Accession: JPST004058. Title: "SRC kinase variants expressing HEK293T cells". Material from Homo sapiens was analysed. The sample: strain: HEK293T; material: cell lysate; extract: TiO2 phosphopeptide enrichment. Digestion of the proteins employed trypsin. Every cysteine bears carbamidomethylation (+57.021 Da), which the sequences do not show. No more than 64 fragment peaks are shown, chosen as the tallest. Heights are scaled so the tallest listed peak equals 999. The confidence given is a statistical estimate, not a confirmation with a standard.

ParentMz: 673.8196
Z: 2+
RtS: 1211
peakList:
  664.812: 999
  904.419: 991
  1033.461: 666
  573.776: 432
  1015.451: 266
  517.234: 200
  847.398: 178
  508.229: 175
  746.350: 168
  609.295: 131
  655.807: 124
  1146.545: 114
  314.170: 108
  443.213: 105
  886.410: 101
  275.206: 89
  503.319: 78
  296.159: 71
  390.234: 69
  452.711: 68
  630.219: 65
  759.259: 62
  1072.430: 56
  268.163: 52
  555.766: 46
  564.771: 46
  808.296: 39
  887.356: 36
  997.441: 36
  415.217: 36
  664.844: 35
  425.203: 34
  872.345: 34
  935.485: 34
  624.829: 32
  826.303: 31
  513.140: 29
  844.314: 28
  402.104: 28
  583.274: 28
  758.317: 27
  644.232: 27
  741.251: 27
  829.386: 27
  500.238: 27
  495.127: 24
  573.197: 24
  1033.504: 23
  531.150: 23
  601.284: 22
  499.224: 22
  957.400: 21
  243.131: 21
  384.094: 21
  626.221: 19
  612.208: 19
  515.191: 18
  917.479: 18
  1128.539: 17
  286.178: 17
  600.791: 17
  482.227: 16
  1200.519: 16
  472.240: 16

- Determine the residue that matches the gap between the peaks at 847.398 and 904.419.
  The peaks are 57.021 apart, matching glycine (G) with residue mass 57.021.

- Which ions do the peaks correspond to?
  y2+ +KK	275.206
y3+ +D	390.234
y4+ +I	503.319
y5+ +Y[Phospho]	746.350
y6+ +T	847.398
y7+ +G	904.419
y7++	452.711
y8+ +E	1033.461
y8++	517.234
y9+ +I	1146.545
y9++	573.776
y10++ +A	609.295
b3+ +EAI	314.170
b4+ +E	443.213
b5+ +G	500.238
b6+ +T	601.284
b7+ +Y[Phospho]	844.314
b8+ +I	957.400
b9+ +D	1072.430
b10+ +K	1200.519
y6-H2O+	829.386
y7-H2O+	886.410
y8-H2O+	1015.451
y8-H2O++	508.229
y9-H2O+	1128.539
y9-H2O++	564.771
b3-H2O+	296.159
b4-H2O+	425.203
b5-H2O+	482.227
b6-H2O+	583.274
b7-H2O+	826.303
a3+	286.178
a4+	415.217
a5+	472.240
p-H3PO4++	624.829
p-H2O++	664.812
internal-GTY[Phospho]-H2O	384.094
internal-GTY[Phospho]	402.104
internal-GTY[Phospho]I	515.191
internal-EGTY[Phospho]	531.150
internal-TY[Phospho]ID	573.197

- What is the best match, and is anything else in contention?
  EAIEGTY[Phospho]IDKK (very strong)

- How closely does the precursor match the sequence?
  The calculated m/z comes out at 673.8156, for an error of +5.9 ppm.